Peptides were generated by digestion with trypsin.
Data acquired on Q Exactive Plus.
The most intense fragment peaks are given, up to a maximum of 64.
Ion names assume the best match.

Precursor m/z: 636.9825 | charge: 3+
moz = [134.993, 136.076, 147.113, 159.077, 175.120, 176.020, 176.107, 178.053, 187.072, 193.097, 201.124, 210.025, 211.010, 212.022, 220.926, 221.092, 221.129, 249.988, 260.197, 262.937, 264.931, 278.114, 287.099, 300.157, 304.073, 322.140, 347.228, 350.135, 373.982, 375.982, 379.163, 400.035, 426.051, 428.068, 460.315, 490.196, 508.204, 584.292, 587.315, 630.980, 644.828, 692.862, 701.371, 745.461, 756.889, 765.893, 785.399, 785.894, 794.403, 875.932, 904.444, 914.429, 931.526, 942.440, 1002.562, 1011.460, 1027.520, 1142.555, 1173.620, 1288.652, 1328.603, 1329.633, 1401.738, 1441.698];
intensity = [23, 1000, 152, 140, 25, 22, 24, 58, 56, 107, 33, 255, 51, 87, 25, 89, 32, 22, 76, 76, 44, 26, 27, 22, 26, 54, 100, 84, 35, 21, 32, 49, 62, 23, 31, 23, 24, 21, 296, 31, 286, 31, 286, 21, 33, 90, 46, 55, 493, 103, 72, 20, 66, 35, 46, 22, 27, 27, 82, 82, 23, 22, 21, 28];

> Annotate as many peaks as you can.
136.076 imm. Y, 147.113 y1, 159.077 b2, 187.072 internal GE, 193.097 internal GY-CO, 201.124 internal IS, 221.092 internal GY, 260.197 y2, 278.114 internal GYG, 287.099 internal N(+0.98)GN, 300.157 internal GEI, 322.140 b3, 347.228 y3, 350.135 internal YGE, 379.163 b4, 460.315 y4, 490.196 b5-H2O, 508.204 b5, 584.292 y16+++, 587.315 y11++, 630.980 p-H2O+++, 644.828 y12++, 692.862 y13-NH3++, 701.371 y13++, 745.461 y6, 756.889 y14-H2O++, 765.893 y14++, 785.399 y15-H2O++, 785.894 y15-NH3++, 794.403 y15++, 875.932 y16++, 904.444 y17++, 931.526 y8, 1002.562 y9, 1173.620 y11, 1288.652 y12, 1401.738 y13

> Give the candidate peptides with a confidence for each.
TGYGEIN(+0.98)GNAGEREISLK, probability 99%